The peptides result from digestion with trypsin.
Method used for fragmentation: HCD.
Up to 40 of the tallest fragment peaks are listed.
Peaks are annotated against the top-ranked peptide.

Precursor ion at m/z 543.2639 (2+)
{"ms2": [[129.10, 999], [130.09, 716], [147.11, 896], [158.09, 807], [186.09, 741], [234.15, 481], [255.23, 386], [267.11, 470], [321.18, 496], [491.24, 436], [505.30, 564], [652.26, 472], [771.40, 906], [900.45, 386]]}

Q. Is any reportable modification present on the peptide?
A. No, nothing to report.

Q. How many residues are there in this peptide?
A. The peptide is 10 residues long.

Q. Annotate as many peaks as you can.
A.
- 129.10: y1-H2O+
- 130.09: y1-NH3+
- 147.11: y1+
- 158.09: a2+
- 186.09: b2+
- 234.15: y2+
- 267.11: EH internal
- 321.18: y3+
- 505.30: y5+
- 652.26: b6+
- 771.40: y7+
- 900.45: y8+

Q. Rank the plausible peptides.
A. NAEHEAISSK 0.99